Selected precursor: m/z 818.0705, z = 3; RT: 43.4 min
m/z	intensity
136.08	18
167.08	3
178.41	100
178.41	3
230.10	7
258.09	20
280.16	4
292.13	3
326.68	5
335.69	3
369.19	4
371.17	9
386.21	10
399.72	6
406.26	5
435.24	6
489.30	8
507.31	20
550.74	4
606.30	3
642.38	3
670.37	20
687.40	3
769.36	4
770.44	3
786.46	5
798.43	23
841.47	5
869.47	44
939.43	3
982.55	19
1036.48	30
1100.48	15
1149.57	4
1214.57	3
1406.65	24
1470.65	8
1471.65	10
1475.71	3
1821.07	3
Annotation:
mz,ion
869.47,b5
1036.48,y9-CH4SO
1406.65,y12-CH4SO
798.43,b4
507.31,b2
258.09,internal PC(cam)
670.37,b3
982.55,b6
136.08,imm(Y)
1100.48,y9
1471.65,y12 13C
386.21,y3
371.17,internal LPC(cam)
1470.65,y12
489.30,b2-H2O
230.10,internal PC(cam)-CO
841.47,a5
406.26,b1
769.36,y6
369.19,y3-NH3
1149.57,y10-CH4SO
550.74,y9²⁺
606.30,y5
770.44,a4
292.13,internal YQ
939.43,y8-CH4SO
642.38,a3
Sequences that fit:
1. (tmtpro)-TTYQALPC(cam)LPSM(ox)YGYPNR (prob. 0.99)
Chemical formula: C103[13C]7H167N25[15N]2O32S2
Monoisotopic mass: 2451.1887 Da
Explained intensity: 69%
Taxon: Homo sapiens
Stretches of unproven order: P7-L9, P10-M12, G14-Y15, P16-R18

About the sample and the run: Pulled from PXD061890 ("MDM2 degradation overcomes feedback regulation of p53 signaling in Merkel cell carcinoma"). The sample was taken from Homo sapiens. The protease here was trypsin. Instrument: Orbitrap Fusion Lumos (fragmentation by HCD).